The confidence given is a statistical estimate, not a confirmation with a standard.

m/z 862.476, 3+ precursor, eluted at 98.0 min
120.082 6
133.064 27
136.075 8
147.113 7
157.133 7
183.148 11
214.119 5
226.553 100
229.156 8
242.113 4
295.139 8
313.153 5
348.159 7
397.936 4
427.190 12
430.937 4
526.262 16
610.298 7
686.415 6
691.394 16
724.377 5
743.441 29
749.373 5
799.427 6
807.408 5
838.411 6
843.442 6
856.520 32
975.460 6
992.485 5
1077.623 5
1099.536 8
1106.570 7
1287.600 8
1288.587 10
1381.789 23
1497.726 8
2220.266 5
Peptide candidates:
- ALNGGFTTVMIVPGSANVIGGQGAILK (toss-up, 60%)
Neutral mass: 2584.406 Da
Fragment annotation:
120.082 6 F immonium
133.064 27 ?
136.075 8 ?
147.113 7 y1
157.133 7 a2
183.148 11 ?
214.119 5 ?
226.553 100 ?
229.156 8 ?
242.113 4 PGS internal
295.139 8 ?
313.153 5 PGSA internal
348.159 7 ?
397.936 4 ?
427.190 12 ?
430.937 4 ?
526.262 16 PGSANV internal
610.298 7 ?
686.415 6 y7
691.394 16 y15++
724.377 5 ?
743.441 29 y8
749.373 5 ?
799.427 6 ?
807.408 5 ?
838.411 6 ?
843.442 6 b9-H2O
856.520 32 y9
975.460 6 b10-NH3
992.485 5 b10
1077.623 5 ?
1099.536 8 ?
1106.570 7 ?
1287.600 8 ?
1288.587 10 ?
1381.789 23 y15
1497.726 8 ?
2220.266 5 ?

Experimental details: Organism of origin: Fervidobacterium changbaicum. Sample conditions: strain: CBS-1; genome: CP026721. The digesting enzyme was trypsin. The mass spectrometer was Orbitrap Exploris 480.